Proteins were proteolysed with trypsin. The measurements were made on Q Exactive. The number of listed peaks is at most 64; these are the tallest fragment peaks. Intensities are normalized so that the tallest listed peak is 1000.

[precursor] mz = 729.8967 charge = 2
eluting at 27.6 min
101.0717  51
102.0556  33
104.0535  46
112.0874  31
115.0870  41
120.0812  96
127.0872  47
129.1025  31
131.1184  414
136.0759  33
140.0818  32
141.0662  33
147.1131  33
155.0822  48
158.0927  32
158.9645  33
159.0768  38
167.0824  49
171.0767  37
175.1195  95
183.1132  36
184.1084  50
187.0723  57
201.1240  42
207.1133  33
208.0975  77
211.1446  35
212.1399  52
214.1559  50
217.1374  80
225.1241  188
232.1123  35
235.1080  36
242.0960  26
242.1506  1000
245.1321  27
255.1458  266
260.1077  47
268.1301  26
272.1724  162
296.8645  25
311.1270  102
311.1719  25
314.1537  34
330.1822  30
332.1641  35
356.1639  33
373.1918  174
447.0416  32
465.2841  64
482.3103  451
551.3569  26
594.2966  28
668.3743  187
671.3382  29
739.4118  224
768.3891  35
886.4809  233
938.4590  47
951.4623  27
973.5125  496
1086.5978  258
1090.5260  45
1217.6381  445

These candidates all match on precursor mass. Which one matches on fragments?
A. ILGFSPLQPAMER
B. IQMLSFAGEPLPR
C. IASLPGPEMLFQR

Answer: B
Matched b and y ions stand at 1 for A, 11 for B and 1 for C.

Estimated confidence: near certain
Annotated peaks: 242.1506 b2 | 973.5125 y9 | 482.3103 y4 | 1217.6381 y11 | 255.1458 y2-NH3 | 1086.5978 y10 | 886.4809 y8 | 739.4118 y7 | 225.1241 b2-NH3 | 668.3743 y6 | 373.1918 b3 | 272.1724 y2 | 120.0812 immonium F | 175.1195 y1 | 217.1374 int(ML-CO) | 465.2841 y4-NH3 | 187.0723 int(GE) | 101.0717 immonium Q | 214.1559 a2 | 260.1077 int(QM) | 104.0535 immonium M | 201.1240 int(LS) | 159.0768 int(GE-CO) | 235.1080 int(SF) | 183.1132 int(LS-H2O) | 232.1123 int(QM-CO) | 332.1641 int(MLS) | 211.1446 int(PL) | 314.1537 int(MLS-H2O) | 356.1639 b3-NH3 | 102.0556 immonium E | 207.1133 int(SF-CO) | 158.0927 y1-NH3 | 112.0874 immonium R-NH3 | 245.1321 int(ML)